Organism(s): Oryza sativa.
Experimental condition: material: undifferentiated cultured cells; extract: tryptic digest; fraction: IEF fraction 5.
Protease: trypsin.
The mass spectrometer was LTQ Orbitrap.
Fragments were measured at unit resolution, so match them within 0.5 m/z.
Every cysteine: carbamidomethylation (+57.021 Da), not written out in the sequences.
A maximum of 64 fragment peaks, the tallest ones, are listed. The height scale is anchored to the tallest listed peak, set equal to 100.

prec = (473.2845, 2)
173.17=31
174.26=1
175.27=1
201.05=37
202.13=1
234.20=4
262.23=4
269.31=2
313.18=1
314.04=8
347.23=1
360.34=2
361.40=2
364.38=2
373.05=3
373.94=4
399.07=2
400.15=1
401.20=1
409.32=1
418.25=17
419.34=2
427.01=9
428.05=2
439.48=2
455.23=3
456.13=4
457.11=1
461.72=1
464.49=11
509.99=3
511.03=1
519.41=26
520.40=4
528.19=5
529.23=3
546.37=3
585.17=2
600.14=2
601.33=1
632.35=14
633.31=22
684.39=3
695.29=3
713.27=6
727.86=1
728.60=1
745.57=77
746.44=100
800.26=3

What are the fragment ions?
262.23 y2 | 418.25 y3 | 519.41 y4 | 632.35 y5 | 745.57 y6 | 201.05 b2 | 314.04 b3 | 427.01 b4 | 528.19 b5 | 684.39 b6 | 173.17 a2 | 464.49 parent-H2O^2 | 419.34 y3 iso1 | 428.05 b4 iso1 | 520.40 y4 iso1 | 529.23 b5 iso1

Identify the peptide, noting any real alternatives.
AELLTRSR
Confidence in the match: 95%

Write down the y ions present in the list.
y2, y3, y4, y5 and y6.

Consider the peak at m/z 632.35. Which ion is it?
The ion y5 accounts for m/z 632.35: the last 5 residues (LTRSR), charge 1+.

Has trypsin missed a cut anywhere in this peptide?
n = 1; after R6.